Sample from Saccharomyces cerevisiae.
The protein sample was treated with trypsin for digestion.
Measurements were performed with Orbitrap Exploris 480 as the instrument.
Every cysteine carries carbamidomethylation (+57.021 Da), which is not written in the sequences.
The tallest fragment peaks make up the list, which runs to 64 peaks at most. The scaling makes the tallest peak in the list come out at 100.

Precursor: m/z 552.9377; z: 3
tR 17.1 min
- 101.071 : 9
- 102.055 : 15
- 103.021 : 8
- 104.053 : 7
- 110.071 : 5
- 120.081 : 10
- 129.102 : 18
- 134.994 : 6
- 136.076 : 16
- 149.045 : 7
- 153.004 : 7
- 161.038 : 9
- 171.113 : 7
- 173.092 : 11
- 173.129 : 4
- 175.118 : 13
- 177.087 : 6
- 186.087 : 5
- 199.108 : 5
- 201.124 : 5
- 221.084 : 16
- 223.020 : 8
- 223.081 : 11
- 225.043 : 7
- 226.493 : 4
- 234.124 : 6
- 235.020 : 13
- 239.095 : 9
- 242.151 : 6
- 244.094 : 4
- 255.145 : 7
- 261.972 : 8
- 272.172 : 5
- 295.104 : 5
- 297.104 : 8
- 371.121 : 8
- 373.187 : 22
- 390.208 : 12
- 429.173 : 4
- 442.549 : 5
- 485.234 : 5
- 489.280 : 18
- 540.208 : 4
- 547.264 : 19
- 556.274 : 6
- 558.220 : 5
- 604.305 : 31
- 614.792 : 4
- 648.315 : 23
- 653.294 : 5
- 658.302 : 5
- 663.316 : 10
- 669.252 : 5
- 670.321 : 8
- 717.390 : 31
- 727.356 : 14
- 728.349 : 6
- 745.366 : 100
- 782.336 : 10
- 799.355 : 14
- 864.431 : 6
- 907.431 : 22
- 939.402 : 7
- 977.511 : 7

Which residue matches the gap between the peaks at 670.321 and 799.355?
The gap equals 129.034 and corresponds to glutamate (E), which has a residue mass of 129.043.

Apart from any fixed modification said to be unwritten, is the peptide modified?
The answer is no.

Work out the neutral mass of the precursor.
By the relation M = (m/z − 1.00728) × 3, M is 1655.791 Da.

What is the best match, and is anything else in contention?
IQENANEIPTGSMPR 99%

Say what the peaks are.
y1 = 175.118 | y2 = 272.172 | y5 = 547.264 | y6 = 648.315 | y7 = 745.366 | y7 2+ = 373.187 | b2 = 242.151 | b4 = 485.234 | b5 = 556.274 | b6 = 670.321 | b7 = 799.355 | y2-NH3 = 255.145 | y7-H2O = 727.356 | y7-NH3 = 728.349 | b6-NH3 = 653.294 | b7-NH3 = 782.336 | int ENAN = 429.173 | imm(Q) = 101.071 | imm(E) = 102.055 | imm(M) = 104.053

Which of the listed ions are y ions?
y1, y2, y5, y6 and y7.

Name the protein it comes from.
DNA replication licensing factor MCM6 (MCM6, P53091), residues 361 to 375.